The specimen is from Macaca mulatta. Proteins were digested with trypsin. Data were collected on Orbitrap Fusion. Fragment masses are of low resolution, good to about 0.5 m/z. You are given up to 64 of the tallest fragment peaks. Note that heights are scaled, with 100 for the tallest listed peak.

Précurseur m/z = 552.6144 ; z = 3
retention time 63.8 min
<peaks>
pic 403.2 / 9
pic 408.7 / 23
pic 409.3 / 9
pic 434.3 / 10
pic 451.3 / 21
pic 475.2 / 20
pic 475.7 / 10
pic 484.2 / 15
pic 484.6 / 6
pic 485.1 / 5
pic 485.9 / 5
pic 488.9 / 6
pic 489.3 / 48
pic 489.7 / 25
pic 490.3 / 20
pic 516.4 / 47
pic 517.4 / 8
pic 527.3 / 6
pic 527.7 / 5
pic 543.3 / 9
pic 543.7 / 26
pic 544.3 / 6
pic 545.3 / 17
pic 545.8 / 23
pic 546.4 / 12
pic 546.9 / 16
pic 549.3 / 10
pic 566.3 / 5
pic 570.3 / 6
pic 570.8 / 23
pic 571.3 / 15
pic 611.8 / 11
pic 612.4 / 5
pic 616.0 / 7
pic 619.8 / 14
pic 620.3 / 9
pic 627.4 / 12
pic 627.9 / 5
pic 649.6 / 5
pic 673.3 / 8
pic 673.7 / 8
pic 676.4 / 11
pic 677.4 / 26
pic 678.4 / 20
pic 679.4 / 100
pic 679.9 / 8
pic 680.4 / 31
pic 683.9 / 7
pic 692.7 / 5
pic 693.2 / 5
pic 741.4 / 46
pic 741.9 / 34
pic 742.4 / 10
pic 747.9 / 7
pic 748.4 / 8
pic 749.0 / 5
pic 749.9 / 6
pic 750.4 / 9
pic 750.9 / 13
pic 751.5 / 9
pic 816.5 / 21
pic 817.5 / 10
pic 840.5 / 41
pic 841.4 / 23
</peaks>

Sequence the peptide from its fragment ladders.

Taking the precursor at m/z 552.6144 with its charge of 3+, we get a neutral mass of 1654.821 Da.

y series, read from the C-terminus, beginning at water plus a proton (19.018):
y(n) 403.2: +384.2 = a gap, not read here
y(n) 516.4: +113.2 = L/I
y(n) 679.4: +163.0 = Y
y(n) 816.5: +137.1 = H
Last y -> MH+ (whole peptide): 839.3 = a gap, not read here

The b ions, taken from the N-terminus, build up from a proton (1.007):
b1 434.3: +433.3 = E with the terminal +304.21
b2 549.3: +115.0 = D
b3 677.4: +128.1 = Q
b4 840.5: +163.1 = Y

So far the sequence reads [+304.2071]-EDQYHYL[gap 384.2], with masses in place of the unread parts. L = Leu or Ile.

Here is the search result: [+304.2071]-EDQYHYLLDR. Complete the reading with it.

Gap 384.2 -> LDR (384.212)
Its calculated mass is 1654.828 Da, and the precursor gives 1654.821.

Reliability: 99%
Peak labels: 403.2 y3, 408.7 y6 2+, 434.3 b1, 489.3 b5 2+, 516.4 y4, 517.4 y4 M+1, 549.3 b2, 570.8 b6 2+, 611.8 y9 2+, 627.4 b7 2+, 677.4 b3, 679.4 y5, 683.9 b8 2+, 741.4 b9 2+, 816.5 y6, 817.5 y6 M+1, 840.5 b4, 841.4 b4 M+1